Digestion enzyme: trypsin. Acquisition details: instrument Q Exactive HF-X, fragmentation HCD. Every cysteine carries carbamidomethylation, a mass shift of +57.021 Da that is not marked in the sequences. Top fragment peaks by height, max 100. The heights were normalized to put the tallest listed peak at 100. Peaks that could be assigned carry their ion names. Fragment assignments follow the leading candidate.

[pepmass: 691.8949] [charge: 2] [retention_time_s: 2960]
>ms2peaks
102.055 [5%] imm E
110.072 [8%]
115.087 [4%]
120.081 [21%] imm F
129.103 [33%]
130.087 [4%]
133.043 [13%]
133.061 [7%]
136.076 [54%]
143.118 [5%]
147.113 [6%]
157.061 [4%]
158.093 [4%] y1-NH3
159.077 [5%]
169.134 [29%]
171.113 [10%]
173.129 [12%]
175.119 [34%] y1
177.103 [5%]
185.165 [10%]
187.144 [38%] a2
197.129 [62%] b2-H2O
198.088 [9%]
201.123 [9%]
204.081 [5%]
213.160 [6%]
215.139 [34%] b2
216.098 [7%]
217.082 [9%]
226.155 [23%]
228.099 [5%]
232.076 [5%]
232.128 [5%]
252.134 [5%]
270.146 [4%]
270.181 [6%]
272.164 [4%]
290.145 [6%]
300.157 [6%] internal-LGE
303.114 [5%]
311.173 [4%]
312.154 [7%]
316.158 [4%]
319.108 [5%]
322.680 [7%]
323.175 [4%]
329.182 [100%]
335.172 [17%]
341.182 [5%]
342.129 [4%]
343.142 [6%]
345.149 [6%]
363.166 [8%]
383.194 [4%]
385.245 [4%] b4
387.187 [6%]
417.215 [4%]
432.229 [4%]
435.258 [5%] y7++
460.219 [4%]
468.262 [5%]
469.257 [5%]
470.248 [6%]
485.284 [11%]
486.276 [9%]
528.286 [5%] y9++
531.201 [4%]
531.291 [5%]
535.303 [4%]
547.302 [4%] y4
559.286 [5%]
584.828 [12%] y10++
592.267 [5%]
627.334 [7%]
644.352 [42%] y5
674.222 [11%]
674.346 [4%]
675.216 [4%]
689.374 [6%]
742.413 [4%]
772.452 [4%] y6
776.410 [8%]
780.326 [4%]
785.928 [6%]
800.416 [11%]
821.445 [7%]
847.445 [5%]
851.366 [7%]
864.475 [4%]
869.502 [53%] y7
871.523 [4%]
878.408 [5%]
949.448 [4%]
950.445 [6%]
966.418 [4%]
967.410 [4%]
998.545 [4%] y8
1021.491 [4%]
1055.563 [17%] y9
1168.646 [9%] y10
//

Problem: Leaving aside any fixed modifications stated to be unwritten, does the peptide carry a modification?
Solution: None.

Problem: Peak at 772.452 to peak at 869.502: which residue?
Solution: Gap of 97.050 observed, consistent with residue mass 97.053 for proline (P).

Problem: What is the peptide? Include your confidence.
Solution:
- TLLGEPKPPQFR [near certain, 99%]

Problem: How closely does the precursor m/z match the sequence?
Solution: Calc. m/z 691.8932, error +2.5 ppm.

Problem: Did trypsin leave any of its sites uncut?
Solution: None present.

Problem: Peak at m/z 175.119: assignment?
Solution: The identity of the m/z 175.119 peak is y1: the last residue (R), charge 1+.

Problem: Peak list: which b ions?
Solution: b2 and b4.